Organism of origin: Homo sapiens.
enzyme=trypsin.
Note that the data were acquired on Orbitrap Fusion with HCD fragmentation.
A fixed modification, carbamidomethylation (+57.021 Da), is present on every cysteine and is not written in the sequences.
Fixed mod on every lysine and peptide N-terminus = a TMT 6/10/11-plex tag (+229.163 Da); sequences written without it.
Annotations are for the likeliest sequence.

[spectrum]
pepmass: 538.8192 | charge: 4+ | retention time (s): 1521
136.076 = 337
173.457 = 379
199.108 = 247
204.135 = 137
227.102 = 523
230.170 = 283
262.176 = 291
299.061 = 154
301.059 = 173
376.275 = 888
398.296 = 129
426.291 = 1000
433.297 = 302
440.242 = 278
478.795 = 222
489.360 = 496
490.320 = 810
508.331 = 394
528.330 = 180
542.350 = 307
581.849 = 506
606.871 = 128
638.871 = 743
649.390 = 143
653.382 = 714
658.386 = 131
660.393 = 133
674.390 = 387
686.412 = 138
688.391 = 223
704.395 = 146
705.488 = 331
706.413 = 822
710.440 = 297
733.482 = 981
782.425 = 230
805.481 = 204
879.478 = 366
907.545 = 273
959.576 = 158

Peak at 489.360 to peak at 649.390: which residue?
The separation is 160.030, consistent with cysteine (C) with carbamidomethylation at residue mass 160.031.

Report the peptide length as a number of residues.
Length: 13 residues.

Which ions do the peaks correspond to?
y1 at 376.28, y4 at 706.41, b7++ at 638.87, b6++ at 581.85, y2 at 489.36, b5++ at 508.33, b8++ at 674.39, cleaved tag at 230.17, y5 at 805.48, y3 at 649.39

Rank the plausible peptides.
KIDSLM(+15.99)NAVGCLK, 99%